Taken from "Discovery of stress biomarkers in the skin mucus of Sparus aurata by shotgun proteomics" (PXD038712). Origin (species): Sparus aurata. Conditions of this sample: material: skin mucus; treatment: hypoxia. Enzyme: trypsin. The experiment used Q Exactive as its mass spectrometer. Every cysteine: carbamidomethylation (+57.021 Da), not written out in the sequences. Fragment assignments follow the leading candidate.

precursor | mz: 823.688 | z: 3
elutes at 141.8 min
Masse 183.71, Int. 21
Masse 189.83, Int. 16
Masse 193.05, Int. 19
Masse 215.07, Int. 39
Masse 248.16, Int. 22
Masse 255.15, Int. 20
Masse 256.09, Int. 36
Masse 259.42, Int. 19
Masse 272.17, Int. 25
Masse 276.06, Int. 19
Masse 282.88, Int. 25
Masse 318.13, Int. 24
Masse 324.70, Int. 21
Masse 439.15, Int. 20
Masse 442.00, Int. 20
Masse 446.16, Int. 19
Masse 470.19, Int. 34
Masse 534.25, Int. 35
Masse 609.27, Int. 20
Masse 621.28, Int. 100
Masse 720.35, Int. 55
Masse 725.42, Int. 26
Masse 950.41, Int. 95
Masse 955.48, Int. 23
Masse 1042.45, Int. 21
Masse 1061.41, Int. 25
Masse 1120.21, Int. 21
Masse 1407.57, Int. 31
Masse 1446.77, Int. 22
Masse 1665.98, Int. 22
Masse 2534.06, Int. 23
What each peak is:
255.15	y2-NH3
272.17	y2
276.06	b2
534.25	y4
621.28	y5
720.35	y6
950.41	y8
Matches: {"DCAFYREVYDSIDDVSMMPR": "90%"}
Molecular formula: C105H157N27O36S3; Calculated monoisotopic mass: 2468.0447 Da; Intensity explained: 38%; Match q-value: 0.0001; Protein: Envoplakin a (evpla, A0A671YGU6); Taxon: Sparus aurata; Neutral mass: 2468.042 Da; Residues whose order the peaks leave open: D1-C2, A3-I12, P19-R20